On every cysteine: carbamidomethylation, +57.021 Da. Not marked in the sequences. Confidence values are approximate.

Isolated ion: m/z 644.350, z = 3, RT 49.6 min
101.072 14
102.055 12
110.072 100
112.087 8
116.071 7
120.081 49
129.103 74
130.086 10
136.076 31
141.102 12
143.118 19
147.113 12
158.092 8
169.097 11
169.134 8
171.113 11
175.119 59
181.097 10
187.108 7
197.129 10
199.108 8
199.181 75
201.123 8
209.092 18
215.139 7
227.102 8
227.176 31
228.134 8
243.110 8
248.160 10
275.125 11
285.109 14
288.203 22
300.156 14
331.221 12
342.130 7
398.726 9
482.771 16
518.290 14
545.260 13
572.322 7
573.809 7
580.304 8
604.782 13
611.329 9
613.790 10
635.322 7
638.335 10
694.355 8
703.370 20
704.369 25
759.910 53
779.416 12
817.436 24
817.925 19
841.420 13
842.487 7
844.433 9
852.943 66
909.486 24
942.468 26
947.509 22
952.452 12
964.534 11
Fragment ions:
175.119	y(1)
331.221	y(2)
398.726	y(7)^2+
964.534	y(9)
482.771	y(9)^2+
518.290	y(10)^2+
703.370	y(13)^2+
759.910	y(14)^2+
852.943	y(16)^2+
909.486	y(17)^2+
227.176	b(2)
158.092	y(1)-NH3
611.329	y(5)-NH3
779.416	y(7)-NH3
947.509	y(9)-NH3
573.809	y(11)-NH3^2+
844.433	y(16)-NH3^2+
199.181	a(2)
141.102	internal AP-CO
169.097	internal AP
228.134	internal LN
243.110	internal NQ
300.156	internal LAD
101.072	imm. Q
102.055	imm. E
112.087	imm. R-NH3
Best hit: ILADLNQQAPAPAPAERR
Conf.: 90%
Backbone bonds with an ion: 9 of 17 | Species: Homo sapiens

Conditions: This sample is of Homo sapiens origin. The proteins were cleaved with trypsin. Peptide fragmentation: HCD.